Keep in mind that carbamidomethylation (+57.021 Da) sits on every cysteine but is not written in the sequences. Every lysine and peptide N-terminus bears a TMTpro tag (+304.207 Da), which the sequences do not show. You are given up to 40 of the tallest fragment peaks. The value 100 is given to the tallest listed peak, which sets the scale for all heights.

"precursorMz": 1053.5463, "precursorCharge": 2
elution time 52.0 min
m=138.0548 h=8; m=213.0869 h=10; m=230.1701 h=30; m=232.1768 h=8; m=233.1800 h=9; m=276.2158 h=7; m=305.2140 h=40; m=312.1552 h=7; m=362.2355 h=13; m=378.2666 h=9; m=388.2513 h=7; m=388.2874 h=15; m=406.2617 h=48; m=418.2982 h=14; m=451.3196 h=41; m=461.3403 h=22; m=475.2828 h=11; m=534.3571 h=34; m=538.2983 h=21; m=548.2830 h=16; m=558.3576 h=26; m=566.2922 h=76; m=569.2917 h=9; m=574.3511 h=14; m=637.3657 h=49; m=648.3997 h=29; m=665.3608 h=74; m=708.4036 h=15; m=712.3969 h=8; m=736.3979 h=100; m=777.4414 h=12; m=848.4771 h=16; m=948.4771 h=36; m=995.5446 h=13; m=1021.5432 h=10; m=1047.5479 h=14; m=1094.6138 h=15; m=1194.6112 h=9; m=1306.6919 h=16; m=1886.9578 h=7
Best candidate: TCVAPDVFAENM[+15.9949]K
Match confidence: very high, 99%
Chemical formula: C79[13C]14H150N18[15N]4O28S2
Calculated monoisotopic mass: 2105.0782 Da
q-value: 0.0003
Source protein: Hydroxymethylglutaryl-CoA synthase, cytoplasmic (Hmgcs1, P17425)
Organism: Rattus norvegicus
Explained peaks:
  213.0869 int PD
  305.2140 intact tag
  312.1552 int PDV
  378.2666 a1+
  406.2617 b1+
  451.3196 y1+
  534.3571 y2-CH4SO+
  538.2983 a2+
  548.2830 b2-H2O+
  566.2922 b2+
  637.3657 a3+
  648.3997 y3-CH4SO+
  665.3608 b3+
  708.4036 a4+
  712.3969 y3+
  736.3979 b4+
  777.4414 y4-CH4SO+
  848.4771 y5-CH4SO+
  948.4771 b6+
  995.5446 y6-CH4SO+
  1021.5432 precursor-CH4SO++
  1047.5479 b7+
  1094.6138 y7-CH4SO+
  1194.6112 b8+
  1306.6919 y9-CH4SO+

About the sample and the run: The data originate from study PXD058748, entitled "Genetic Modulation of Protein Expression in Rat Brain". The origin of the sample is Rattus norvegicus. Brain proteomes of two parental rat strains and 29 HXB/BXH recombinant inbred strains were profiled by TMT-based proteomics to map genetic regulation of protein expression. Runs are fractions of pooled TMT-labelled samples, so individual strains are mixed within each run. Conditions of this sample: material: whole brain. The digesting enzyme was trypsin. Which instrument and fragmentation? Orbitrap Fusion and HCD.